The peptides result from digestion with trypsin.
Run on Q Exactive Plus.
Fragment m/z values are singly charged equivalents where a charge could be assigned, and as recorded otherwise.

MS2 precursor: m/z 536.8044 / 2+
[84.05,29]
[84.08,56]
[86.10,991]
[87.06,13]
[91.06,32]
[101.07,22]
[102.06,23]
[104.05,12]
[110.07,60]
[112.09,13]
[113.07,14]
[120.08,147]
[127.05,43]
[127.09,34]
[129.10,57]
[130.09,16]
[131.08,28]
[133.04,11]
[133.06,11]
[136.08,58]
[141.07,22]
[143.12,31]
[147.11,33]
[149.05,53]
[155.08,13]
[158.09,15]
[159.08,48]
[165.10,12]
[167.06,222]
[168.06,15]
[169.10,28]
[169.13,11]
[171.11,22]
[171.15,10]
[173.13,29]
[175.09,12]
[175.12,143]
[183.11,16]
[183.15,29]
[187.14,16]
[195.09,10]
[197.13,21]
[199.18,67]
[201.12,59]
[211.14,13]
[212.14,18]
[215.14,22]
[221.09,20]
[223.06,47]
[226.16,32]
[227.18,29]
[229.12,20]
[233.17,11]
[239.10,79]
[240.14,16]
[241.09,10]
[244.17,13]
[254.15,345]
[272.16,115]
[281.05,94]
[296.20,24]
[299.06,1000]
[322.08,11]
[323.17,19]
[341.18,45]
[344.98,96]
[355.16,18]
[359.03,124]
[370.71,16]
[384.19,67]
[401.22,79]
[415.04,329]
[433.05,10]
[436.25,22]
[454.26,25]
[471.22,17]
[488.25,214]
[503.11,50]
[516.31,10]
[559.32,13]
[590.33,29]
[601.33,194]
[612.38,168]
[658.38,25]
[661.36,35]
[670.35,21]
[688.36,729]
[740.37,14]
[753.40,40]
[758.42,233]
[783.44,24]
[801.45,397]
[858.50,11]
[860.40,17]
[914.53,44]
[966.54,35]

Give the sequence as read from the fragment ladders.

Precursor neutral mass is 1071.594 Da (m/z 536.8044, charge state 2+).

Beginning at water plus a proton (19.018), read the y ions from the C-terminus:
y1 175.12: +156.10 = R
y3 401.22: +226.10 = a gap that fits E + P (order open)
y4 488.25: +87.03 = S
y5 601.33: +113.08 = L/I
y6 688.36: +87.03 = S
y7 801.45: +113.09 = L/I
y8 914.53: +113.08 = L/I
Gap from the last y ion to MH+: 158.07 = a gap that fits A + S, or G + T (order open)

b series | from N-terminus | start H+ (1.007):
b2 159.08: +158.07 = a gap that fits A + S, or G + T (order open)
b3 272.16: +113.08 = L/I

Combined: <gap 158.07>LLSLS<gap 226.10>R. These steps give only the mass of each gap. L stands for leucine or isoleucine, which have the same mass.

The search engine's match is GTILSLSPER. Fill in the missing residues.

158.07 Da is GT, whose residues add up to 158.069.
226.10 Da is PE, whose residues add up to 226.095.
The whole peptide comes to 1071.592 Da, against 1071.594 measured.

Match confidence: 0.99
Fragment ions: y1 at 175.12; y3 at 401.22; y4 at 488.25; y5 at 601.33; y6 at 688.36; y7 at 801.45; y8 at 914.53; b2 at 159.08; b3 at 272.16; y1-NH3 at 158.09; y3-NH3 at 384.19; y4-NH3 at 471.22; y6-H2O at 670.35; y7-H2O at 783.44; b2-H2O at 141.07; b3-H2O at 254.15; b5-H2O at 454.26; a2 at 131.08; a3 at 244.17; int. LS-CO at 173.13; int. LS-H2O at 183.11; int. TI-CO at 187.14; int. TI-H2O at 197.13; int. IL-CO at 199.18; int. LS at 201.12; int. TI at 215.14; int. IL at 227.18; E-H2O immonium at 84.05; L/I immonium at 86.10; E immonium at 102.06; R-NH3 immonium at 112.09